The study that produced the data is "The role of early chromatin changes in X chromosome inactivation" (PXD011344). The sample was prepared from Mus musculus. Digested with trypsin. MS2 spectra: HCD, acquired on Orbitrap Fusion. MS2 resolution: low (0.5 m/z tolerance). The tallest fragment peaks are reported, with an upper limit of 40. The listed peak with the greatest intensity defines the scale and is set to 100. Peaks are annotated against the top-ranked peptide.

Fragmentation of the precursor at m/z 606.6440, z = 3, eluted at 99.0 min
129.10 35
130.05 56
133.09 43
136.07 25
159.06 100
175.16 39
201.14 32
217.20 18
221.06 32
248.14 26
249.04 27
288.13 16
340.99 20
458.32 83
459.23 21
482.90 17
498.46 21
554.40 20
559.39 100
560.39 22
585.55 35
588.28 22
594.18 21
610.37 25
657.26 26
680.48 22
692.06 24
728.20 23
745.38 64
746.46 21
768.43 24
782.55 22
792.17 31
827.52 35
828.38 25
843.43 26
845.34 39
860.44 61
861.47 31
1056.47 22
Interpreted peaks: y1 175.16, y2 288.13, y3^2+ 201.14, y4 458.32, y5 559.39, y6 745.38, y7 860.44, y12^2+ 728.20, b5 657.26, y7-17 843.43, b2-18 248.14, b2-17 249.04, b9-17 1056.47, b7 or y14^2+ 845.34, immonium W 159.06, y4 iso1 459.23, y5 iso1 560.39, y6 iso1 746.46, y7 iso1 861.47
Matches:
- QHPFFMGLDWTGLLR - confident, 99%
Modified residues: none
Calculated mass: 1816.9083 Da
Precursor mass error: +1.0 ppm
Intensity explained: 58%
Cleavages seen: 9 of 14
Source protein: Microtubule-associated serine/threonine-protein kinase 2 (Mast2, Q60592)